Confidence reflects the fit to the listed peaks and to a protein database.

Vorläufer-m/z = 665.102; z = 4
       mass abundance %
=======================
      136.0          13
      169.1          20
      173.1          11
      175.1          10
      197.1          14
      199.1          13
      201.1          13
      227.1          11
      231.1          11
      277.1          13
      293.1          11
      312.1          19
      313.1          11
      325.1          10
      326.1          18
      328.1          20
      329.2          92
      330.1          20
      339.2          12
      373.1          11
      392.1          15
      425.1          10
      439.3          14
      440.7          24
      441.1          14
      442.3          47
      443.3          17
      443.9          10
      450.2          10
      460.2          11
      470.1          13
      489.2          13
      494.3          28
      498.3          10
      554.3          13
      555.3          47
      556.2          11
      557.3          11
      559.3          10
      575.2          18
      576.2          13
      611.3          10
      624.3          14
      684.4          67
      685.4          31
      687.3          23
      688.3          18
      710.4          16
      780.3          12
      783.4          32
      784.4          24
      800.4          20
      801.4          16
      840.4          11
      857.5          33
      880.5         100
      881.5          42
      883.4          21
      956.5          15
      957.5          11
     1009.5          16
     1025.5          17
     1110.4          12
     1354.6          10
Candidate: VFGPASQLGVSLFEDTEPVELLPGR
Confidence: high
Elemental formula: C121H189N29O38
Calculated monoisotopic mass: 2656.3748 Da
Matched intensity: 54%
Backbone bonds with an ion: 15 of 24
Taxon: Trichodesmium erythraeum
Neutral mass: 2656.379 Da
Annotation: 175.1 = y1+, 329.2 = y3+, 442.3 = y4+, 555.3 = y5+, 684.4 = y6+, 783.4 = y7+, 880.5 = y8+, 1009.5 = y9+, 1110.4 = y10+, 1354.6 = y12+, 559.3 = b6+, 687.3 = b7+, 800.4 = b8+, 857.5 = b9+, 956.5 = b10+, 312.1 = y3-NH3+, 840.4 = b9-NH3+, 1025.5 = b11-H2O+, 443.3 = y4+ 13C, 556.2 = y5+ 13C, 685.4 = y6+ 13C, 881.5 = y8+ 13C, 957.5 = b10+ 13C

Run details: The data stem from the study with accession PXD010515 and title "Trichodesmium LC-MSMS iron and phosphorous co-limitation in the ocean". Taxon: Trichodesmium erythraeum IMS101. The proteins had been digested by trypsin. The peptides were measured on Orbitrap Fusion. Low-resolution MS/MS; allow 0.5 m/z on fragment masses.